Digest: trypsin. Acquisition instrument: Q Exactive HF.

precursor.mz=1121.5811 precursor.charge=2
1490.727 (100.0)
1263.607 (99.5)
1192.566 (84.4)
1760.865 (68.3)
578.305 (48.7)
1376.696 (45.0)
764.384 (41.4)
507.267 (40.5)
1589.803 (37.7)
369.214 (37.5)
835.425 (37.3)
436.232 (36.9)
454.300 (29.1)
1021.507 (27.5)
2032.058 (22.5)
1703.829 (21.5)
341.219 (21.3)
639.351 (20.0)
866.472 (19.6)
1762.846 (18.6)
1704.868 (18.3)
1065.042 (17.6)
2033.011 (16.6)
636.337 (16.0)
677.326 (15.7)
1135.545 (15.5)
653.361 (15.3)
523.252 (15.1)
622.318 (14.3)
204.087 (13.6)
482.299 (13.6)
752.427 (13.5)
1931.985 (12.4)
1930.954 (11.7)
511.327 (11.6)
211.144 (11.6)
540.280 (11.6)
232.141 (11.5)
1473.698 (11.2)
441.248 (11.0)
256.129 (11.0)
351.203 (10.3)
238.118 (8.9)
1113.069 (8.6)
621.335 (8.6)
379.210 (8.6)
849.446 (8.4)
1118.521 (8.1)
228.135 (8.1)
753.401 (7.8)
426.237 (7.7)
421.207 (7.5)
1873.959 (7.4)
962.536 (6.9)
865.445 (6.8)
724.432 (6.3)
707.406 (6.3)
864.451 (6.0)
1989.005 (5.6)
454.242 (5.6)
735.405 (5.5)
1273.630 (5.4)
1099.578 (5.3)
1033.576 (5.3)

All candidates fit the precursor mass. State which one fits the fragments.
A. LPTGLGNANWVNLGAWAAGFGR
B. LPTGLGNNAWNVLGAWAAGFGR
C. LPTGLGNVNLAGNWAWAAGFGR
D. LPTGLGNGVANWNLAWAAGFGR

C

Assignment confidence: near certain
Assigned peaks:
y2 232.141
y3 379.210
y4 436.232
y5 507.267
y6 578.305
y7 764.384
y8 835.425
y9 1021.507
y10 1135.545
y11 1192.566
y12 1263.607
y13 1376.696
y14 1490.727
y15 1589.803
y16 1703.829
y17 1760.865
y18 1873.959
y19 1930.954
y21++ 1065.042
b2 211.144
b4 369.214
b5 482.299
b7 653.361
b8 752.427
b9 866.472
y10-NH3 1118.521
y14-NH3 1473.698
b4-H2O 351.203
b7-NH3 636.337
b8-NH3 735.405
b9-NH3 849.446
b10-NH3 962.536
b11-NH3 1033.576
a4 341.219
a5 454.300
a8 724.432
prec-NH3++ 1113.069
NL internal 228.135
PTG-H2O internal 238.118
PTG internal 256.129
PTGLG internal 426.237
NVNL internal 441.248
PTGLGN internal 540.280